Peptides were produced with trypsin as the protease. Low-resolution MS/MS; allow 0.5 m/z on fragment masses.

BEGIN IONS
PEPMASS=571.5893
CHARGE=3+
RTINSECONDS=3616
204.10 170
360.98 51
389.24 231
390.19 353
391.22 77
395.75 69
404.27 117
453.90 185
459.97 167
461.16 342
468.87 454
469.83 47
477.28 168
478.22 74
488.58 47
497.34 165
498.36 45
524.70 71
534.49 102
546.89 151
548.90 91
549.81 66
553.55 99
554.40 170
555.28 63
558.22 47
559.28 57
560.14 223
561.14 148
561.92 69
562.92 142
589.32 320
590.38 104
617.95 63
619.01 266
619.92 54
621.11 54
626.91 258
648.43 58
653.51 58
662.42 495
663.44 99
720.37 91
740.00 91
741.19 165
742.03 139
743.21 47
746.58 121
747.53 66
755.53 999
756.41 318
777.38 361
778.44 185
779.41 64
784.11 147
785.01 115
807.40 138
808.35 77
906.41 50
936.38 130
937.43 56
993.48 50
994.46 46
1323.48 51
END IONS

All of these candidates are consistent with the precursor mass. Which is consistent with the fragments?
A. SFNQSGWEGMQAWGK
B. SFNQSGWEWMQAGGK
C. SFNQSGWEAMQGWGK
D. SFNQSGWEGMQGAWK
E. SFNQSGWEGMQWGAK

Candidate A. Matched ions (b and y): 19 for A, 13 for B, 14 for C, 17 for D and 16 for E.

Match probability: 99%
Fragment matches: 204.10 is y2; 389.24 is y7++; 390.19 is y3; 391.22 is y3 iso1; 404.27 is b7++; 453.90 is y8++; 459.97 is b8-H2O++; 461.16 is y4; 468.87 is b8++; 477.28 is b4; 478.22 is b4 iso1; 497.34 is b9++; 546.89 is y9++; 562.92 is b10++; 589.32 is y5; 590.38 is y5 iso1; 617.95 is b11-H2O++; 619.01 is y11++; 626.91 is b11++; 662.42 is b12++; 720.37 is y6; 740.00 is y13++; 746.58 is b13-H2O++; 755.53 is b13++; 777.38 is y7; 778.44 is y7 iso1; 784.11 is b14++; 807.40 is b7; 808.35 is b7 iso1; 906.41 is y8; 936.38 is b8; 937.43 is b8 iso1; 993.48 is b9; 1323.48 is b12